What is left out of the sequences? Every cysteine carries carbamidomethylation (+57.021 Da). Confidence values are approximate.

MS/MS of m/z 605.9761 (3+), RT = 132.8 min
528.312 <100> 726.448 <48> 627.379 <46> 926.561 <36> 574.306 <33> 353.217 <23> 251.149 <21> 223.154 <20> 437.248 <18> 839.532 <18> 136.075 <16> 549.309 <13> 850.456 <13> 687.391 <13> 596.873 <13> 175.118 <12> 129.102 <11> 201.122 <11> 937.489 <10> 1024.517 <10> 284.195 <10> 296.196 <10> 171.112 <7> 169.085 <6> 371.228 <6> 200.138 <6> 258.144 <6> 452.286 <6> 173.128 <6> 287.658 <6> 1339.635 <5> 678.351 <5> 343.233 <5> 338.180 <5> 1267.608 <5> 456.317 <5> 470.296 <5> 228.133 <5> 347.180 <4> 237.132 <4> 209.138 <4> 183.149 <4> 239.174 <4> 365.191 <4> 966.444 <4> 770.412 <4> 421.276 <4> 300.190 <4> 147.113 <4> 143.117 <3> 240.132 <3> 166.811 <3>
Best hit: HLNLAENSSYIHVYR
Estimated confidence: firm
Mods: none; Mass error: +0.0 ppm; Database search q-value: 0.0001; Residues the ladder does not order: H1-L2, L4-A5
Peak identities:
136.08: imm Y
175.12: y1
223.15: a2
251.15: b2
287.66: y4 2+
338.18: y2
347.18: b3-H2O
365.19: b3
437.25: y3
549.31: b5
574.31: y4
678.35: b6
687.39: y5
850.46: y6
937.49: y7
1024.52: y8
1267.61: y10
Probably mixed in: LGLSLVVPGGGIK [z=2] - y1 147.11, b2 171.11, b3 284.20, b4 371.23, y6 528.31, y7 627.38, y8 726.45, y9 839.53, y10 926.56

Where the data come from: Organisms in this study: Macaca mulatta and Rattus norvegicus. Conditions of this sample: material: dorsolateral prefrontal cortex; time: 7 years of age; age group: young; extract: heat-stable fraction, total lysate (unenriched). Protein digestion was performed with trypsin. The peptides were measured on Q Exactive.